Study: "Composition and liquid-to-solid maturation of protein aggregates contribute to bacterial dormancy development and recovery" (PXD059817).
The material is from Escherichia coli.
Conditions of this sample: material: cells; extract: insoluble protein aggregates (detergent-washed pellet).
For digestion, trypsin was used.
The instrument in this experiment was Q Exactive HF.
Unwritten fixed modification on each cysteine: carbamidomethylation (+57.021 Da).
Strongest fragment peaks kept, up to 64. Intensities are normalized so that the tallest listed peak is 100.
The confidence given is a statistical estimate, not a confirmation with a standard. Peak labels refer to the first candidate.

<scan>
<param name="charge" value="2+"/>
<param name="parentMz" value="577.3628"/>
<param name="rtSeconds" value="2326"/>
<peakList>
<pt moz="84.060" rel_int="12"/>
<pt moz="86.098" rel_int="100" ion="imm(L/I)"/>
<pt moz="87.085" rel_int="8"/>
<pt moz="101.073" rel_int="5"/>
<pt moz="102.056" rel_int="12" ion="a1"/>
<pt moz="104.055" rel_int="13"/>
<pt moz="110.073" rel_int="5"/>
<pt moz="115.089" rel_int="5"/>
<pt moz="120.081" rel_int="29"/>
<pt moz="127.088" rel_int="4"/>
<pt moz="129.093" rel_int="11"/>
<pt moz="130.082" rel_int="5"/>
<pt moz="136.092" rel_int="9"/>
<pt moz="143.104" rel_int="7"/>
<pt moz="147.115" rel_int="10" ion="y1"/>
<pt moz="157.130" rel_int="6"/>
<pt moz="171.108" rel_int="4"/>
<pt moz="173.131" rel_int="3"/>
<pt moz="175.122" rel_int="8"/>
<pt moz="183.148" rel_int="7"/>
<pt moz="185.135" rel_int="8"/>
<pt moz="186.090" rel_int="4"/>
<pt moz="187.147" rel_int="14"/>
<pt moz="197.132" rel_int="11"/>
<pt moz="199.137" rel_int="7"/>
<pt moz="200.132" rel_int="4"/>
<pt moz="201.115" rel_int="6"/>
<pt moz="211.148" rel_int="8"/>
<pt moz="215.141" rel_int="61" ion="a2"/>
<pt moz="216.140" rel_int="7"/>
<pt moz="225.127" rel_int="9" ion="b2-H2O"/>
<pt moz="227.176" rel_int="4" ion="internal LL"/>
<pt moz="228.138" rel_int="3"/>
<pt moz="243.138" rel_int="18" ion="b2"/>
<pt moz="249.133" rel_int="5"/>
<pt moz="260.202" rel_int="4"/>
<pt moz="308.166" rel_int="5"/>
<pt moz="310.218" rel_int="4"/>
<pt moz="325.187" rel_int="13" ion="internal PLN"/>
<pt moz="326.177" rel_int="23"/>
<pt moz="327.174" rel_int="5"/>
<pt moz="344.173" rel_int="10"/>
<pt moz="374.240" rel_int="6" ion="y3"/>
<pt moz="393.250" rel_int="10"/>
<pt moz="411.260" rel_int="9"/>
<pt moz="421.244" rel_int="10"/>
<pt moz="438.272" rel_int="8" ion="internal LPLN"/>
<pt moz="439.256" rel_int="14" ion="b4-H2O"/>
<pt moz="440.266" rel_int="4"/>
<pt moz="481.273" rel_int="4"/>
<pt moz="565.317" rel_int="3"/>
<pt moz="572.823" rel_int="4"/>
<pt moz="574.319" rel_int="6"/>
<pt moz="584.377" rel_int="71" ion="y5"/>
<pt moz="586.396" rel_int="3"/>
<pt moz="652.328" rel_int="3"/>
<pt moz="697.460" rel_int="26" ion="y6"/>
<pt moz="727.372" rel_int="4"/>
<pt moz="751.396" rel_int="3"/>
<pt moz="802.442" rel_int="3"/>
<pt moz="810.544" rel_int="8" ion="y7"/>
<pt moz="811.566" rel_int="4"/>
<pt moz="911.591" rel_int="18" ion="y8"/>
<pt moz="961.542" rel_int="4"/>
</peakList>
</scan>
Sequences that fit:
1) ELTLLPLNIK (confidence 99%)
Elemental formula: C54H96N12O15; Bond coverage: 6 of 9; Protein: Stationary phase-inducible protein CsiE (csiE, P54901); Residues: 361-370; Protein's organism: Escherichia coli; Residues the ladder does not order: E1-L2, P6-L7, N8-I9